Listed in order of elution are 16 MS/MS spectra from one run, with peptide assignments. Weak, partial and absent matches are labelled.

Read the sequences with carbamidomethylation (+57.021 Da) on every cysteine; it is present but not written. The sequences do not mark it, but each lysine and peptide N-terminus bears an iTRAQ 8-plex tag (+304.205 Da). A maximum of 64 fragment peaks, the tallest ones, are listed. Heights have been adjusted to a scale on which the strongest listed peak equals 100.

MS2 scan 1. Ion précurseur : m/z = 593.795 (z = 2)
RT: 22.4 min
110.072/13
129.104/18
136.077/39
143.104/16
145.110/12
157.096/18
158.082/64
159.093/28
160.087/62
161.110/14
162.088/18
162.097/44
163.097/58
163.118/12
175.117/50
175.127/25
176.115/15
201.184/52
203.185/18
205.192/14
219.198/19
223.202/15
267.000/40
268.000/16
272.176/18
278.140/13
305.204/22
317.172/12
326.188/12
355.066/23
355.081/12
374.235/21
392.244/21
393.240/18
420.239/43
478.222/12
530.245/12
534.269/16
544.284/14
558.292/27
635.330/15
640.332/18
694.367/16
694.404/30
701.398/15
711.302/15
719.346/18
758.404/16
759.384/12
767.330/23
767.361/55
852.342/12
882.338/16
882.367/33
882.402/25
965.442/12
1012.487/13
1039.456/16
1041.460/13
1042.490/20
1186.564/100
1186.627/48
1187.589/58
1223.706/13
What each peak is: y1 +R at 175.117 | y6 at 767.361 | b1 +D at 420.239 | b3 +GY at 640.332 | b6 +WAD at 1012.487 | y4-17 at 530.245 | a1 at 392.244 | immonium Y at 136.077 | immonium W at 159.093
Best hit: DGYWADR 0.80
Precursor neutral mass: 1185.575 Da

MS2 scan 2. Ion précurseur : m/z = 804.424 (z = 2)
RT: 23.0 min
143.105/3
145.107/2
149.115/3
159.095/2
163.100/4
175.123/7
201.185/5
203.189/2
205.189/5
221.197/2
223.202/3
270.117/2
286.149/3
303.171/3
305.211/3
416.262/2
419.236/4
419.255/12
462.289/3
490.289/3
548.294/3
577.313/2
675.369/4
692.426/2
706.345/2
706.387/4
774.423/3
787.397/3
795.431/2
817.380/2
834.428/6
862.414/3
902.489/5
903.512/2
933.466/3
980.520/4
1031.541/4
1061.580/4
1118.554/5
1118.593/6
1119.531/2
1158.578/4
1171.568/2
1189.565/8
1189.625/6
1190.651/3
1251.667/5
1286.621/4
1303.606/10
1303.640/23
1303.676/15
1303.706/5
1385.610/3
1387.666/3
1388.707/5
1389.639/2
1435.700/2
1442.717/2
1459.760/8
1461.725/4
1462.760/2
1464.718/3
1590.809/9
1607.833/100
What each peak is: y3 +LQR at 416.262 | y5 +QM at 675.369 | y6 +V at 774.423 | y7 +Q at 902.489 | y8 +E at 1031.541 | y9 +S at 1118.554 | b1 +N at 419.255 | b2 +A at 490.289 | b5 +SEQ at 834.428 | y2-17 at 286.149 | y10-18 at 1171.568 | a2 at 462.289 | precursor-18(2+) at 795.431 | cleaved tag at 305.211
Best hit: NASEQVQMLQR 0.90
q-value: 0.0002 | From protein: Carbohydrate kinase PfkB domain-containing protein (KHK, A0ABI7XFM4) | Precursor neutral mass: 1606.833 Da | Residues the ladder does not order: Q7-M8, L9-R11

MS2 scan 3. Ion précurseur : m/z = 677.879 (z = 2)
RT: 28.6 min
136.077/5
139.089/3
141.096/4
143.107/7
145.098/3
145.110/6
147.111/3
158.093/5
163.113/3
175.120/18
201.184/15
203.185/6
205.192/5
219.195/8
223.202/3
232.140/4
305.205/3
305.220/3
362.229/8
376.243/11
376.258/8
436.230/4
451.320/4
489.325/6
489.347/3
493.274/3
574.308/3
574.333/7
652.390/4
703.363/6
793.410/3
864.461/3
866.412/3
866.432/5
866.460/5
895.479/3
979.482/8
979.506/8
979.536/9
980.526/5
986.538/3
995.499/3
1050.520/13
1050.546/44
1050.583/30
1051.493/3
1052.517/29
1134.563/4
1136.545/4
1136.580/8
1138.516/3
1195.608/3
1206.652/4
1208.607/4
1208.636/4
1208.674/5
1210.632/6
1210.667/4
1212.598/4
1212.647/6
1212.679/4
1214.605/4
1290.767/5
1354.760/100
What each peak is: y1 +R at 175.120 | y5 at 574.333 | y6 +E at 703.363 | y7 +Y at 866.432 | y8 +L at 979.506 | b1 +A at 376.243 | b2 +L at 489.325 | b3 +Y at 652.390 | b5 +EN at 895.479 | y1-17 at 158.093 | immonium Y at 136.077
Best hit: ALYENLTAR 0.90
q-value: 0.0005 | From protein: PROP1-like PPR domain-containing protein (LRPPRC, A0ABI7XU63) | Precursor neutral mass: 1353.743 Da | Residues the ladder does not order: L6-A8

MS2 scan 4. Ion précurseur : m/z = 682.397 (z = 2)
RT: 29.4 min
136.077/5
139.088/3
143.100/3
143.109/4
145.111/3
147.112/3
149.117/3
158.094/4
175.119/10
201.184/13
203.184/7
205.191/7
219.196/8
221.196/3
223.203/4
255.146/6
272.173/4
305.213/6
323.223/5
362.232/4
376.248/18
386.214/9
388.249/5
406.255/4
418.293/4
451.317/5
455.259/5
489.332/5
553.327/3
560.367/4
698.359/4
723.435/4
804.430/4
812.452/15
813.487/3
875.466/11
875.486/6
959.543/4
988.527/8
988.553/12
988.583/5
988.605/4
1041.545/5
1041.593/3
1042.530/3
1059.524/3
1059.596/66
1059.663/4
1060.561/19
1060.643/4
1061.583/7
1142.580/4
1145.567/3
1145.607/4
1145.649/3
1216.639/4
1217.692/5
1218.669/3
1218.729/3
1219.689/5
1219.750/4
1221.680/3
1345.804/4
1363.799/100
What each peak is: y1 +R at 175.119 | y2 +P at 272.173 | y6 at 804.430 | y7 +A at 875.466 | y8 +I at 988.553 | b1 +A at 376.248 | b2 +I at 489.332 | b3 +A at 560.367 | b4 +Y at 723.435 | y1-17 at 158.094 | y2-17 at 255.146 | precursor at 1363.799 | immonium Y at 136.077 | cleaved tag at 305.213
Best hit: AIAYLQQPR 0.90
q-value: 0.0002 | From protein: Trifunctional purine biosynthetic protein adenosine-3 (GART, A0ABI7YY15) | Precursor neutral mass: 1362.779 Da | Residues the ladder does not order: L5-Q7

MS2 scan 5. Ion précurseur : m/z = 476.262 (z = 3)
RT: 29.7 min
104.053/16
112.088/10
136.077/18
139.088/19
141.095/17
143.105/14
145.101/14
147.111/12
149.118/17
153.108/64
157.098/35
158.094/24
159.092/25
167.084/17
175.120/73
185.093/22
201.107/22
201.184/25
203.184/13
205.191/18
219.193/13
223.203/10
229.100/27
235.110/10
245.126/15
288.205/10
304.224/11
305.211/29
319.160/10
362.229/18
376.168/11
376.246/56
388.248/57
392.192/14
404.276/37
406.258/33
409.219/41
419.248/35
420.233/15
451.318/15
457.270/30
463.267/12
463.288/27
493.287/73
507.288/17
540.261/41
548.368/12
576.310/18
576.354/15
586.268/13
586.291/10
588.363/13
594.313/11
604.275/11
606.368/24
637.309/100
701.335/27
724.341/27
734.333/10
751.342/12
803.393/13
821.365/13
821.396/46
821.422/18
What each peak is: y1 +R at 175.120 | y3 +FS at 409.219 | y4 +M at 540.261 | y5 +P at 637.309 | y5(2+) at 319.160 | y6 +S at 724.341 | y7 +P at 821.396 | b1 +T at 406.258 | b2 +S at 493.287 | b3 +L at 606.368 | y1-17 at 158.094 | y2-17 at 245.126 | y3-17 at 392.192 | y7-18 at 803.393 | b3-18 at 588.363 | internal PMF at 376.168 | immonium M at 104.053 | immonium R-17 at 112.088 | cleaved tag at 305.211
Best hit: TSLPSPMFSR 0.90
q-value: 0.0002 | From protein: Oxysterol-binding protein (OSBPL1A, A0ABI7WE52) | Precursor neutral mass: 1425.764 Da | Residues the ladder does not order: F8-S9

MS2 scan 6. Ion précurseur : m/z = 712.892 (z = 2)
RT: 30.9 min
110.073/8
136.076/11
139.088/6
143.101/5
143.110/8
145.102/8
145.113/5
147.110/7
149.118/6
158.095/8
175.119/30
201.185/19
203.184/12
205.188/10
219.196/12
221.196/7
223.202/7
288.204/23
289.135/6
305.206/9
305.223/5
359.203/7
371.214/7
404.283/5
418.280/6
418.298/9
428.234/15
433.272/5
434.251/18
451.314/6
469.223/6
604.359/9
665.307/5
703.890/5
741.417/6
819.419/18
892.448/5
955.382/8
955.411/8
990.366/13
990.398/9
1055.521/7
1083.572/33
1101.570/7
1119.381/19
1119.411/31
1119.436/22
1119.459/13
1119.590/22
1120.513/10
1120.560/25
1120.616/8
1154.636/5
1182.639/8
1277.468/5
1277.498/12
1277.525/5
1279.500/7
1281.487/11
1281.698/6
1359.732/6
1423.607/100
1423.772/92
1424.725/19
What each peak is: y1 +R at 175.119 | y7 at 819.419 | y1-17 at 158.095 | precursor-18(2+) at 703.890
Best hit: TSLPAPMFTR 0.60 or VMATTGGTNLR 0.15
More than one sequence is compatible with the scan.
Precursor neutral mass: 1423.769 Da

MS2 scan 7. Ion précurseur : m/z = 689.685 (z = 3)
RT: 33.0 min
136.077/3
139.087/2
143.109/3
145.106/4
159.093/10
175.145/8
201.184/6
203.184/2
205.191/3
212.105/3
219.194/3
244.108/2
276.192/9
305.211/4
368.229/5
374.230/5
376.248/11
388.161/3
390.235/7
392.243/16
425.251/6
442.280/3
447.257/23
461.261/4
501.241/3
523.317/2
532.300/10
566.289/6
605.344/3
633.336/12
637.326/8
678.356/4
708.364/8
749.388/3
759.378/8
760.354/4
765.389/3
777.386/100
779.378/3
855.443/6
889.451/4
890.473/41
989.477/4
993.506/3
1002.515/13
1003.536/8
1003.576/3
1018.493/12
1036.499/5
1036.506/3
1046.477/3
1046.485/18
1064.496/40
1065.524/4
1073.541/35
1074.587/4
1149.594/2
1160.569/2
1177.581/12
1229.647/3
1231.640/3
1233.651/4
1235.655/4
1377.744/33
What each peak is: y8 at 890.473 | y9 +I at 1003.536 | y11 +EV at 1231.640 | b1 +S at 392.243 | b4 +NEN at 749.388 | b7 +SEV at 1064.496 | b8 +I at 1177.581 | y13-17(2+) at 708.364 | b7-18 at 1046.485 | b8-17 at 1160.569 | a8 at 1149.594 | cleaved tag at 305.211
Best hit: SNENSEVITPGHSHVR 0.85
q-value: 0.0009 | From protein: Solute carrier family 39 member 10 (SLC39A10, A0ABI7XV87) | Precursor neutral mass: 2066.033 Da | Residues the ladder does not order: N2-N4, E6-V7, T9-R16

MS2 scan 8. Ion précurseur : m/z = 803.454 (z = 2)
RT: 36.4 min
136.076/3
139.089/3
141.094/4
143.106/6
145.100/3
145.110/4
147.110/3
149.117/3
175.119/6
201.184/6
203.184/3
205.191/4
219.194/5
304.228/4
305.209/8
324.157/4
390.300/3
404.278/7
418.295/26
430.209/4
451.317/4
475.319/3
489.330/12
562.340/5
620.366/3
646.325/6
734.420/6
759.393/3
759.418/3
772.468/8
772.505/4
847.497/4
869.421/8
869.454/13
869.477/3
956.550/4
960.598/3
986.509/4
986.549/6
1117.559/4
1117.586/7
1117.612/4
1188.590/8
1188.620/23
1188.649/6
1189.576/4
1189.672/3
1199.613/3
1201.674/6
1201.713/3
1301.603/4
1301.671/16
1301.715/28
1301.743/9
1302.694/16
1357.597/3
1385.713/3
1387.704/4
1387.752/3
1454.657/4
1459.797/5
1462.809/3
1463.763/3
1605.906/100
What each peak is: y1 +R at 175.119 | y6 at 646.325 | y7 +L at 759.418 | y9 +NI at 986.549 | y10 +M at 1117.586 | y11 +A at 1188.620 | b1 +L at 418.295 | b2 +A at 489.330 | b3 +M at 620.366 | b4 +N at 734.420 | b5 +I at 847.497 | b6 +L at 960.598 | y4-17 at 430.209 | a1 at 390.300 | precursor at 1605.906
Best hit: LAMNILAQNASR 0.99
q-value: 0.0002 | From protein: 1-phosphatidylinositol 4,5-bisphosphate phosphodiesterase (PLCB3, A0ABI8ANY7) | Precursor neutral mass: 1604.893 Da | Residues the ladder does not order: A7-S11

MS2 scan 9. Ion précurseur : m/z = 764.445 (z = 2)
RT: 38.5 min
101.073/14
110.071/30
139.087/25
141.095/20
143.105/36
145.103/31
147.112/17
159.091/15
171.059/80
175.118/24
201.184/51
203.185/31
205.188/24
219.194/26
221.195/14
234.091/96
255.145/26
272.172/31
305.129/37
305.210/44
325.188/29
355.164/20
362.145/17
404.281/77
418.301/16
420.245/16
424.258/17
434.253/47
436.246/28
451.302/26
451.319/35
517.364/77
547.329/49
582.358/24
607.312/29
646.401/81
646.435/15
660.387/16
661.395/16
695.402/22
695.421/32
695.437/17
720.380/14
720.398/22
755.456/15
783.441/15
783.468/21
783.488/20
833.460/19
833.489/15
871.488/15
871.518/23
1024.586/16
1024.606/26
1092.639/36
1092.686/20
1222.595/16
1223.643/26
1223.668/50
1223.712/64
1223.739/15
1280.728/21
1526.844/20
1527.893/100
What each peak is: y1 +R at 175.118 | y2 +P at 272.172 | y6 at 695.421 | y10 at 1092.639 | b1 +M at 436.246 | b3 +GN at 607.312 | b4 +I at 720.398 | b5 +I at 833.489 | y2-17 at 255.145 | precursor-18(2+) at 755.456 | precursor at 1527.893 | cleaved tag at 305.210
Best hit: MGNIIPLNVPR 0.90
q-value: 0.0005 | From protein: Cytochrome P450 family 2 subfamily J member 2 (CYP2J2, M3WEK4) | Precursor neutral mass: 1526.875 Da | Residues the ladder does not order: G2-N3, P6-V9

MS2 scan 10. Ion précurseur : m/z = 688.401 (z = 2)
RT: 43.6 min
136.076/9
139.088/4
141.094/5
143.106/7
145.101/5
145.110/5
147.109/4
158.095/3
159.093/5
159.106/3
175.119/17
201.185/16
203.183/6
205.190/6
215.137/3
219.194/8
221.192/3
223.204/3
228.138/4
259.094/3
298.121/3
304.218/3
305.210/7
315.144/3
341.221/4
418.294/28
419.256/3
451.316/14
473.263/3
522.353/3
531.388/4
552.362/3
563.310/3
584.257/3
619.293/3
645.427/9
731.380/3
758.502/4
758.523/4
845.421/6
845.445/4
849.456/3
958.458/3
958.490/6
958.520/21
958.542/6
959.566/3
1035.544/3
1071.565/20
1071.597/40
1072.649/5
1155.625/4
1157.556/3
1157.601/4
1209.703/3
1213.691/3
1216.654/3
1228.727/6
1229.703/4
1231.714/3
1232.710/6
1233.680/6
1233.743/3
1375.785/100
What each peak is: y1 +R at 175.119 | y5 at 731.380 | y6 +N at 845.421 | y7 +L at 958.520 | b1 +L at 418.294 | b2 +L at 531.388 | b3 +N at 645.427 | b4 +I at 758.502 | b6 +WQ at 1072.649 | y1-17 at 158.095 | internal LNI at 341.221 | immonium W at 159.093
Best hit: LLNIWQER 0.99
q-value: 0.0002 | From protein: Regulation of nuclear pre-mRNA domain-containing protein (RPRD1B, A0ABI7Y3L7) | Precursor neutral mass: 1374.787 Da | Residues the ladder does not order: W5-Q6

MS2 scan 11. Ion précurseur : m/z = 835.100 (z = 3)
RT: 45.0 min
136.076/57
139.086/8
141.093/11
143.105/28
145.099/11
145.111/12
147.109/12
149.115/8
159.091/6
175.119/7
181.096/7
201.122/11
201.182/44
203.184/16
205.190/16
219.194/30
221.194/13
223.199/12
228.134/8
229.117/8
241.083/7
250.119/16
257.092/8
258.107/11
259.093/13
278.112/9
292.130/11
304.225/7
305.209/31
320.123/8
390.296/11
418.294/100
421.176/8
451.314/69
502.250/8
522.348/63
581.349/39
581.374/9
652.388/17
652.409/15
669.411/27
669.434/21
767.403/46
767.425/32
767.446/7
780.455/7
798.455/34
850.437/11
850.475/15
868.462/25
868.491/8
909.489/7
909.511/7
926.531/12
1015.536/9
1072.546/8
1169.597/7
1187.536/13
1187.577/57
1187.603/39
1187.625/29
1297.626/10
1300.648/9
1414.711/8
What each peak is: y1 +K at 451.314 | y2 +A at 522.348 | y3 +F at 669.434 | y4 +E at 798.455 | y5 +Q at 926.531 | b1 +I at 418.294 | b2 +Y at 581.349 | b3 +A at 652.388 | b4 +D at 767.425 | b5 +T at 868.462 | b6 +F at 1015.536 | b7 +G at 1072.546 | b8 +D at 1187.577 | b9 +I at 1300.648 | b10 +N at 1414.711 | y4-18 at 780.455 | y5-17 at 909.489 | b5-18 at 850.475 | b8-18 at 1169.597 | a1 at 390.296 | internal DI-28 at 201.122 | internal IN at 228.134 | internal DI at 229.117 | internal QE at 258.107 | internal NY at 278.112 | internal FGD at 320.123 | immonium Y at 136.076 | cleaved tag at 305.209
Best hit: IYADTFGDINYQEFAK 0.99
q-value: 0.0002 | From protein: 116 kDa U5 small nuclear ribonucleoprotein component (EFTUD2, A0ABI7WSW4) | Precursor neutral mass: 2502.278 Da | Residues the ladder does not order: none

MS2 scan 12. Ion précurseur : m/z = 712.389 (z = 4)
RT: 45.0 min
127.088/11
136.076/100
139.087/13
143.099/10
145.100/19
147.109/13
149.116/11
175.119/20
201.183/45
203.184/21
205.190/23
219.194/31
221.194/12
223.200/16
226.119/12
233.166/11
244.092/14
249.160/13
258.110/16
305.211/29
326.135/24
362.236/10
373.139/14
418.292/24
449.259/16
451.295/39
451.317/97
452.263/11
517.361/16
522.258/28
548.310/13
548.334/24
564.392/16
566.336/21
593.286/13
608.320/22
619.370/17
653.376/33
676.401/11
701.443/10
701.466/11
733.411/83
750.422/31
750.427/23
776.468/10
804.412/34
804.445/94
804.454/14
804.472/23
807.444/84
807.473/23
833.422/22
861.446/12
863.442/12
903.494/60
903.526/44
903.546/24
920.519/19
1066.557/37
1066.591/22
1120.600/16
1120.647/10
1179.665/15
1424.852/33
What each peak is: y1 +K at 451.317 | y2 +D at 566.336 | y3 +S at 653.376 | y4 +P at 750.427 | y5 +G at 807.444 | y6 +L at 920.519 | b1 +G at 362.236 | b2 +S at 449.259 | b3 +V at 548.334 | b4 +A at 619.370 | b5 +G at 676.401 | b6 +G at 733.411 | b7 +A at 804.454 | b8 +V at 903.526 | b9 +Y at 1066.591 | b10 +L at 1179.665 | y6-17 at 903.494 | y6-17(2+) at 452.263 | internal DQ at 244.092 | internal QE at 258.110 | immonium Y at 136.076 | cleaved tag at 305.211
Best hit: GSVAGGAVYLVYDQELLGPSDK 0.99
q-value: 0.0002 | Precursor neutral mass: 2845.527 Da | Residues the ladder does not order: V11-L16

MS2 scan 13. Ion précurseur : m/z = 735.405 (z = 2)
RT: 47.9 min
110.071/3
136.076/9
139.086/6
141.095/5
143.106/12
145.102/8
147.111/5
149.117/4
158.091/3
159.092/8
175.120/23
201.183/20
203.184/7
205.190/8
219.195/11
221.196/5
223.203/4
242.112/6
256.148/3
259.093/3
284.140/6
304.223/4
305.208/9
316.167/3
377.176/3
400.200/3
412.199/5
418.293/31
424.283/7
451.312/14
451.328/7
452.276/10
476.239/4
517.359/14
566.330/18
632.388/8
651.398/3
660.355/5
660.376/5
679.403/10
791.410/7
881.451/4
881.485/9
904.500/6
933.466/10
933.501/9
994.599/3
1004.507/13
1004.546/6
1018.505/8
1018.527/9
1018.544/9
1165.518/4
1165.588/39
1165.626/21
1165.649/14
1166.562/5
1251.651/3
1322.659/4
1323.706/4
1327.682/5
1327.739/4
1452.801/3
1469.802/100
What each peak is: y1 +R at 175.120 | y3 +SD at 377.176 | y4 +V at 476.239 | y6 +AI at 660.376 | y7 +M at 791.410 | y8 +L at 904.500 | y9 +N at 1018.527 | b1 +F at 452.276 | b2 +N at 566.330 | b3 +L at 679.403 | b5 +MA at 881.485 | y1-17 at 158.091 | a1 at 424.283 | precursor at 1469.802
Best hit: FNLMAIVSDR 0.99
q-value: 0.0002 | From protein: Ubiquitin carboxyl-terminal hydrolase (UCHL5, A0ABI7Y4R4) | Precursor neutral mass: 1468.795 Da | Residues the ladder does not order: S8-D9

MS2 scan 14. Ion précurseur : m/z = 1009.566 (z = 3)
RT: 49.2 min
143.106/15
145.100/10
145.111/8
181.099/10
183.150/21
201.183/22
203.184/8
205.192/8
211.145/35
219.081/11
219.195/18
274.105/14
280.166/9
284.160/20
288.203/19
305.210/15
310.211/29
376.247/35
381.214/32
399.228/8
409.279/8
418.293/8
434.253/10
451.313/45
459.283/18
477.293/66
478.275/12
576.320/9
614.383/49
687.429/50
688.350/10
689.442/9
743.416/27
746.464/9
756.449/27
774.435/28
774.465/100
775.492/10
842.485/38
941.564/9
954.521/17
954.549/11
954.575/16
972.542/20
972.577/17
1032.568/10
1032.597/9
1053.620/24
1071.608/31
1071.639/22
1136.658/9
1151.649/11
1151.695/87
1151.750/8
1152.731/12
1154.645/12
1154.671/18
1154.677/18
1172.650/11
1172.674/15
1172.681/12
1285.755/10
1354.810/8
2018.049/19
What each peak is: y1 +K at 451.313 | y2 +Y at 614.383 | y3 +E at 743.416 | y4 +V at 842.485 | y5 +V at 941.564 | y7 +PL at 1151.695 | b1 +A at 376.247 | b2 +T at 477.293 | b4 +PL at 687.429 | b5 +S at 774.465 | b7 +PT at 972.577 | b8 +V at 1071.639 | b9 +T at 1172.681 | b10 +L at 1285.755 | b2-18 at 459.283 | b5-18 at 756.449 | b7-18 at 954.549 | b8-18 at 1053.620 | b9-18 at 1154.671 | b11-18 at 1354.810 | a5 at 746.464 | internal SM at 219.081 | internal VPL at 310.211 | internal VPLV at 409.279 | cleaved tag at 305.210
Best hit: ATPLSPTVTLSMSADVPLVVEYK 0.99
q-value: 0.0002 | From protein: DNA sliding clamp PCNA (PCNA, A0ABI7XM71) | Precursor neutral mass: 3025.676 Da | Residues the ladder does not order: P3-L4, P6-T7, S11-V16, P17-L18

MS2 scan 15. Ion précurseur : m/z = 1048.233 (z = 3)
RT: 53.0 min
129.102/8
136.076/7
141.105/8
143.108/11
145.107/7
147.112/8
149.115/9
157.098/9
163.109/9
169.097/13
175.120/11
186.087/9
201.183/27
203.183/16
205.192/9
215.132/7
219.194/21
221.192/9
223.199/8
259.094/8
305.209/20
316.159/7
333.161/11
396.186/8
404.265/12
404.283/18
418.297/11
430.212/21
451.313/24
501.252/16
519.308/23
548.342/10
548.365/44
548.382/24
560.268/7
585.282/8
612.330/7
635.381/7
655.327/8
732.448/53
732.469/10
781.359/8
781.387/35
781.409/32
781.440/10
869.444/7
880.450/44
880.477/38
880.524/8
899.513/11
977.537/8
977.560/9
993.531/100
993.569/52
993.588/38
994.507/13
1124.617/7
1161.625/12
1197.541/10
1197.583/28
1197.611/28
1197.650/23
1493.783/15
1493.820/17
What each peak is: y1 +K at 451.313 | y2 +P at 548.365 | y4 +PS at 732.448 | y7 +GST at 977.560 | y8 +F at 1124.617 | b1 +V at 404.283 | b2 +D at 519.308 | b4 +FD at 781.409 | b5 +V at 880.477 | b6 +L at 993.569 | b8 +PA at 1161.625 | b11 +FNA at 1493.783
Best hit: VDFDVLPAFNALGQLNFGSTPSPK 0.99
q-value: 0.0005 | From protein: 2'-5' oligoadenylate synthase (OAS2, A0ABI7Y4I1) | Precursor neutral mass: 3141.677 Da | Residues the ladder does not order: F3-D4, P7-A8, F9-A11, L12-N16, G18-T20, P21-S22

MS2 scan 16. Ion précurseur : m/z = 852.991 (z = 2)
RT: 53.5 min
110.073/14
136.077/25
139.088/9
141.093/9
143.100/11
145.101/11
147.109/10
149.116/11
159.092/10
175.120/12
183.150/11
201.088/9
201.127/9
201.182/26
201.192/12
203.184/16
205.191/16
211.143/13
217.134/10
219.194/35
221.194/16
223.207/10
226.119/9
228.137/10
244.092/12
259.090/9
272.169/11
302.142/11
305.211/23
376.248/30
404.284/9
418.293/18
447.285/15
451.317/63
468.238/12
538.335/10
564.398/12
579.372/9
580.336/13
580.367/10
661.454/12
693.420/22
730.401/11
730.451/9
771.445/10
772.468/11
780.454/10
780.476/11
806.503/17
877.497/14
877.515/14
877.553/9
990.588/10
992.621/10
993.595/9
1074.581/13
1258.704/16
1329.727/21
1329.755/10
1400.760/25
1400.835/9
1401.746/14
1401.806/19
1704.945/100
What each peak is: y1 +R at 175.120 | y10 at 1074.581 | y12 +AI at 1258.704 | y13 +A at 1329.727 | b1 +A at 376.248 | b2 +A at 447.285 | cleaved tag at 305.211
Best hit: AAAITSDILEALGR 0.90
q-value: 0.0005 | From protein: Periostin (POSTN, A0ABI7ZPA9) | Precursor neutral mass: 1703.967 Da | Residues the ladder does not order: A3-I4, T5-G13

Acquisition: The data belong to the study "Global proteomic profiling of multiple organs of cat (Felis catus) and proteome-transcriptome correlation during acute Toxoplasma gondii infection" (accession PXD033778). In terms of species, the sample is from Felis catus. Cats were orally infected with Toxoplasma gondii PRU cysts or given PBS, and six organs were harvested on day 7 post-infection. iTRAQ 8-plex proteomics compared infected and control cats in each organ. Conditions of this sample: time: 7 days post-infection. The peptides result from digestion with trypsin. The mass spectrometer used for acquisition was TripleTOF 5600.